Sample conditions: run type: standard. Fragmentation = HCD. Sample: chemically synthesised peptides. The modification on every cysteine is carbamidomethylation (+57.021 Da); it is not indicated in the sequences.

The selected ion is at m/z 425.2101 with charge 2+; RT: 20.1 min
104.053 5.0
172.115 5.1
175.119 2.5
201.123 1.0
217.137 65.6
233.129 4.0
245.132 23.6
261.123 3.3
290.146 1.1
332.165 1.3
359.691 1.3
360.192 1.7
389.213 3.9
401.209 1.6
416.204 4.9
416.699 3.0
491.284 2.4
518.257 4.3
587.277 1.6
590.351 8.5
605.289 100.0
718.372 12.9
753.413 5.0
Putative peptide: MISEVDR
Confidence in the match: 99%
Mods: none
Mass error: -0.7 ppm
Bonds covered: 6 of 6
Fragment ions:
  175.119 y1
  290.146 y2
  389.213 y3
  518.257 y4
  605.289 y5
  718.372 y6
  359.691 y6++
  245.132 b2
  332.165 b3
  587.277 y5-H2O
  217.137 a2
  416.204 parent-H2O++
  416.699 parent-NH3++
  201.123 int. IS
  104.053 imm M